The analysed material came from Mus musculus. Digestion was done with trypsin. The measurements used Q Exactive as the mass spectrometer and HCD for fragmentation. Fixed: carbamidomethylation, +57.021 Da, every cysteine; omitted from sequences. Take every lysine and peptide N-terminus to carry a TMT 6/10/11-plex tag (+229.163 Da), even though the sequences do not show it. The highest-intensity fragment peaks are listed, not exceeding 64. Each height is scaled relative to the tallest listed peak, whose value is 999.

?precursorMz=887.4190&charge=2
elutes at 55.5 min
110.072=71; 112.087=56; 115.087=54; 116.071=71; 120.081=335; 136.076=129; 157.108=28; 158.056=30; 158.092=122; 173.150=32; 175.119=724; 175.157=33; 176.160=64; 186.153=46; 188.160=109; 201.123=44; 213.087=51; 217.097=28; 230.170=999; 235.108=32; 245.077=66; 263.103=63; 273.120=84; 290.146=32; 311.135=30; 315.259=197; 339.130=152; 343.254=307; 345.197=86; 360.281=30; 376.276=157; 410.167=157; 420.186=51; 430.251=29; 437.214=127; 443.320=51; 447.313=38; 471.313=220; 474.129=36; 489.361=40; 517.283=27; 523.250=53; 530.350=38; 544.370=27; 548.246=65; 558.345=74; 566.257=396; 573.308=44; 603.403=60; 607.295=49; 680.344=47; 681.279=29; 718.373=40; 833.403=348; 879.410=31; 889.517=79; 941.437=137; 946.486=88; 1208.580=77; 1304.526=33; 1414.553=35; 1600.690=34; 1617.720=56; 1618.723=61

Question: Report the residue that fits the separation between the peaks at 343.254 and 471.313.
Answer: Here the gap is 128.059, a match for glutamine (Q) with its residue mass of 128.059.

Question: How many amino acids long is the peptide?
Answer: The peptide has 12 residues.

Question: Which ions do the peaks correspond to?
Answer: 112.087 [immonium R-NH3], 120.081 [immonium F], 157.108 [y(1)-H2O+], 158.092 [y(1)-NH3+], 175.119 [y(1)+], 230.170 [intact tag], 235.108 [int. FD-CO], 245.077 [int. DE], 263.103 [int. FD], 273.120 [y(2)-NH3+], 290.146 [y(2)+], 315.259 [a(1)+], 343.254 [b(1)+], 420.186 [y(3)-NH3+], 437.214 [y(3)+], 443.320 [a(2)+], 471.313 [b(2)+], 530.350 [a(3)+], 548.246 [y(4)-H2O+], 558.345 [b(3)+], 566.257 [y(4)+], 681.279 [y(5)+], 718.373 [b(4)+], 833.403 [b(5)+], 941.437 [y(7)+], 946.486 [b(6)+], 1208.580 [b(8)+], 1414.553 [y(11)-NH3+]

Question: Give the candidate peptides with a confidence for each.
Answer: LQSCDLFDEFDR, probability 99%

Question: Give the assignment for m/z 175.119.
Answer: What appears at m/z 175.119 is y(1)+, namely the last residue (R), charge 1+.

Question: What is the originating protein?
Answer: Type 2 lactosamine alpha-2,3-sialyltransferase (St3gal6, Q8VIB3), residues 101 to 112.